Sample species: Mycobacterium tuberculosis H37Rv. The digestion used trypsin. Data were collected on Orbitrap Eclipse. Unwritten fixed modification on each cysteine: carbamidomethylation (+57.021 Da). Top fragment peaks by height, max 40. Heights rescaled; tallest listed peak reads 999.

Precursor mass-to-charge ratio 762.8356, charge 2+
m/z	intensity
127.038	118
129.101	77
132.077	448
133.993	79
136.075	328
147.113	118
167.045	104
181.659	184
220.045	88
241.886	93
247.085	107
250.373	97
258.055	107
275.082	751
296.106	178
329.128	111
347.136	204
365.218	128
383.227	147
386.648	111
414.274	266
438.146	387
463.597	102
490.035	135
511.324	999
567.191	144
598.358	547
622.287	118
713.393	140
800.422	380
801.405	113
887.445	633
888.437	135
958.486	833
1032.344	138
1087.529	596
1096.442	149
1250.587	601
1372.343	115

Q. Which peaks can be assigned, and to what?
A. [(147.113, "y1"), (414.274, "y4"), (511.324, "y5"), (598.358, "y6"), (713.393, "y7"), (800.422, "y8"), (887.445, "y9"), (958.486, "y10"), (1087.529, "y11"), (1250.587, "y12"), (275.082, "b2"), (438.146, "b3"), (567.191, "b4"), (129.101, "y1-H2O"), (258.055, "b2-NH3"), (247.085, "a2"), (365.218, "int. PPGL"), (136.075, "Imm-Y")]

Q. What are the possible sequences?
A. NCYEASSDSPPGLK
Assignment confidence: 99%

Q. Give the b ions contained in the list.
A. b2, b3 and b4.